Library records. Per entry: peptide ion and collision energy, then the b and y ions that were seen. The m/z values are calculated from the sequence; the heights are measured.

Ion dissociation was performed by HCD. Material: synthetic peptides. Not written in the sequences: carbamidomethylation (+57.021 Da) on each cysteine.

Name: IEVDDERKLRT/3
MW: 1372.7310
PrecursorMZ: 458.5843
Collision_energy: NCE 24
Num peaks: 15
120.066 1 y1
243.134 22 b2
276.167 1 y2
337.227 1 y5 2+
342.202 1 b3
389.251 1 y3
401.748 19 y6 2+
429.204 1 b7 2+
457.229 1 b4
459.262 13 y7 2+
516.775 11 y8 2+
517.346 1 y4
566.309 100 y9 2+
572.256 1 b5
630.831 65 y10 2+

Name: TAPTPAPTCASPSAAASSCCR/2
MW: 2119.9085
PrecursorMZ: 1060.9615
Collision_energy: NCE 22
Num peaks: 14
371.193 4 b4
539.282 8 b6
669.244 1 y5
740.281 1 y6
791.824 7 y15 2+
875.869 52 y17 2+
968.451 2 b10
974.919 100 y19 2+
1010.438 2 y20 2+
1055.483 4 b11
1066.440 7 y10
1153.472 4 y11
1582.641 13 y15
1750.731 5 y17

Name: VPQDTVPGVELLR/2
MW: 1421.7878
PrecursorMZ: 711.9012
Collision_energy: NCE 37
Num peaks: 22
175.119 10 y1
197.128 6 b2
288.203 2 y2
325.187 2 b3
392.240 3 y7 2+
401.287 7 y3
440.214 3 b4
441.774 1 y8 2+
530.330 3 y4
541.262 7 b5
629.398 1 y5
640.330 1 b6
662.367 3 y12 2+
686.420 5 y6
783.472 100 y7
794.404 1 b8
882.541 9 y8
983.588 17 y9
1022.515 1 b10
1098.615 21 y10
1226.674 11 y11
1323.727 1 y12

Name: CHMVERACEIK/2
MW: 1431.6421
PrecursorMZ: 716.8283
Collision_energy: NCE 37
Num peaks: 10
147.113 62 y1
260.197 16 y2
298.097 100 b2
429.137 33 b3
587.234 19 b9 2+
776.408 15 y6
905.451 19 y7
1004.519 26 y8
1135.560 42 y9
1173.460 38 b9

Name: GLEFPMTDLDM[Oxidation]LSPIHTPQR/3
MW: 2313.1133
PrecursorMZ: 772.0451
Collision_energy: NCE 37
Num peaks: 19
171.113 100 b2
175.119 26 y1
300.155 52 b3
319.672 3 y5 2+
400.230 57 y3
424.741 3 y7 2+
468.257 9 y8 2+
501.278 38 y4
598.316 5 y10 2+
638.337 35 y5
751.421 8 y6
820.409 10 y14 2+
848.474 80 y7
885.929 4 y15 2+
934.456 12 y16 2+
935.506 48 y8
1048.590 21 y9
1195.625 11 y10
1310.652 3 y11

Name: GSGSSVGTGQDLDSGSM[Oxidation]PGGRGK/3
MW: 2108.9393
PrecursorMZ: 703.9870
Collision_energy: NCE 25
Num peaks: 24
145.061 8 b2
202.082 2 b3
286.169 3 y6 2+
289.114 12 b4
376.146 5 b5
431.714 2 y9 2+
475.215 12 b6
532.236 2 b7
532.743 1 y11 2+
571.331 11 y6
589.285 2 y12 2+
633.284 2 b8
646.799 2 y13 2+
710.828 3 y14 2+
718.366 2 y7
739.339 21 y15 2+
789.862 15 y16 2+
818.364 100 b10
818.373 100 y17 2+
867.907 25 y18 2+
911.423 23 y19 2+
949.452 6 y10
954.939 4 y20 2+
983.450 8 y21 2+

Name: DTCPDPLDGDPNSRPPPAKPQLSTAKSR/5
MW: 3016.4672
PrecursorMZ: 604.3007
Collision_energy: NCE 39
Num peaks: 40
175.119 25 y1
217.082 18 b2
262.151 11 y2
281.669 2 y5 2+
325.185 8 y6 2+
329.858 2 y9 3+
377.113 25 b3
381.727 3 y7 2+
390.246 10 y3
445.756 7 y8 2+
460.937 1 y13 3+
461.283 17 y4
474.165 2 b4
494.283 100 y9 2+
558.330 11 y10 2+
562.331 21 y5
589.192 7 b5
612.346 4 y17 3+
642.375 6 y12 2+
644.697 40 y18 3+
649.363 64 y6
686.245 6 b6
690.902 10 y13 2+
702.047 7 y20 3+
739.428 13 y14 2+
740.389 15 y21 3+
762.447 60 y7
778.084 4 y22 3+
810.435 3 y23 3+
860.995 2 y16 2+
890.505 24 y8
918.016 2 y17 2+
966.542 30 y18 2+
987.558 70 y9
1052.567 4 y20 2+
1110.080 7 y21 2+
1115.653 2 y10
1186.690 3 y11
1283.743 5 y12
1477.849 4 y14

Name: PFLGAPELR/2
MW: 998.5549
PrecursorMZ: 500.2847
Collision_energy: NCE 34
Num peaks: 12
175.119 35 y1
245.128 66 b2
288.203 24 y2
358.213 7 b3
378.224 3 y7 2+
415.234 7 b4
486.271 3 b5
514.298 27 y4
585.336 12 y5
642.357 85 y6
755.441 100 y7
902.509 42 y8

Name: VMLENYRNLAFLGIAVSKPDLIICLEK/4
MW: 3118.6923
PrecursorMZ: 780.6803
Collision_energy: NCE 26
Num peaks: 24
147.113 12 y1
231.116 32 b2
344.200 5 b3
510.750 5 b8 2+
549.270 6 y4
567.292 13 b9 2+
602.811 26 b10 2+
614.852 5 y10 2+
658.368 13 y11 2+
676.345 23 b11 2+
707.902 17 y12 2+
732.887 7 b12 2+
743.421 41 y13 2+
761.398 17 b13 2+
799.963 17 y14 2+
828.474 100 y15 2+
883.160 15 y23 3+
885.016 27 y16 2+
946.509 9 b17 2+
958.550 32 y17 2+
963.868 43 y25 3+
1007.549 12 y26 3+
1100.602 31 y9
1204.614 11 b10

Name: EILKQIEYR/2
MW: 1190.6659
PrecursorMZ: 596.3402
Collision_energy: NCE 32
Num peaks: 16
175.119 12 y1
243.134 37 b2
338.182 41 y2
356.218 3 b3
418.735 23 y6 2+
467.225 17 y3
475.277 23 y7 2+
484.313 1 b4
531.819 7 y8 2+
580.309 38 y4
612.372 8 b5
708.367 100 y5
725.456 2 b6
836.462 73 y6
854.498 3 b7
949.547 53 y7

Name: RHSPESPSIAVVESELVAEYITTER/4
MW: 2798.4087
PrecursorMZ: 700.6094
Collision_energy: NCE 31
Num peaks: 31
175.119 14 y1
304.162 4 y2
381.199 4 b3
405.209 24 y3
439.709 11 b8 2+
496.251 24 b9 2+
506.257 56 y4
531.770 85 b10 2+
581.304 67 b11 2+
607.295 6 b5
619.341 42 y5
630.838 23 b12 2+
694.327 20 b6
695.360 51 b13 2+
738.876 16 b14 2+
782.404 72 y6
803.397 58 b15 2+
859.939 39 b16 2+
878.411 11 b8
909.473 21 b17 2+
911.447 60 y7
944.992 11 b18 2+
982.484 100 y8
991.496 14 b9
1009.513 15 b19 2+
1062.533 20 b10
1081.552 27 y9
1161.589 16 y21 2+
1161.601 16 b11
1194.636 6 y10
1260.670 5 b12

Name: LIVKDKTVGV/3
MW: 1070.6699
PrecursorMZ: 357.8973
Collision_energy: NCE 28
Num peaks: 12
118.086 49 y1
175.108 52 y2
227.175 34 b2
274.176 4 y3
373.724 53 y7 2+
375.224 5 y4
423.258 54 y8 2+
479.800 31 y9 2+
503.319 26 y5
618.346 65 y6
746.441 100 y7
845.509 18 y8